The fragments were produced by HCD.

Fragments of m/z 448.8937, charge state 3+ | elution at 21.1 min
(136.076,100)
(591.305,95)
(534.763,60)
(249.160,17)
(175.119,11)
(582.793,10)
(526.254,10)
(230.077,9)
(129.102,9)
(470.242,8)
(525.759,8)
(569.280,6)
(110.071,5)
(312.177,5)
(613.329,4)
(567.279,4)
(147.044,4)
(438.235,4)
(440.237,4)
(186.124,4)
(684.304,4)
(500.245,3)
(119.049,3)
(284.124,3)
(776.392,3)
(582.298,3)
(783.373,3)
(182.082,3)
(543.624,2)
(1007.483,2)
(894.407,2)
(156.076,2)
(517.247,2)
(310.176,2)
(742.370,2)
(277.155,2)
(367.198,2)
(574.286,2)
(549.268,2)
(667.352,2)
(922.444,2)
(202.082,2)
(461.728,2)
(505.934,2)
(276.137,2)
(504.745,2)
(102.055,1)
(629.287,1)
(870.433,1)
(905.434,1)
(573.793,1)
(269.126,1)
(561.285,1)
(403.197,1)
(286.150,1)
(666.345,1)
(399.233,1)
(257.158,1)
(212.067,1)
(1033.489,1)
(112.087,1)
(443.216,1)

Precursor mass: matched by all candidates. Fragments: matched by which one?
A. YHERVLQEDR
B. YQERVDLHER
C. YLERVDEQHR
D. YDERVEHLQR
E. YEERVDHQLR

Option C. Matches among the b and y ions: 2 for A, 2 for B, 14 for C, 2 for D and 2 for E.

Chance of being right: 99%
Explained peaks:
  102.055 immonium E
  110.071 immonium H
  112.087 immonium R-NH3
  136.076 immonium Y
  175.119 y1
  249.160 a2
  276.137 y4-H2O++
  277.155 b2
  286.150 int(ER)
  312.177 y2
  399.233 int(LER)
  440.237 y3
  443.216 parent-NH3+++
  461.728 y7-NH3++
  470.242 y7++
  500.245 int(ERVD)
  517.247 b8++
  525.759 y8-H2O++
  526.254 y8-NH3++
  534.763 y8++
  569.280 y4
  582.298 y9-H2O++
  582.793 y9-NH3++
  591.305 y9++
  684.304 y5
  776.392 b6
  783.373 y6
  905.434 b7
  922.444 y7-NH3
  1033.489 b8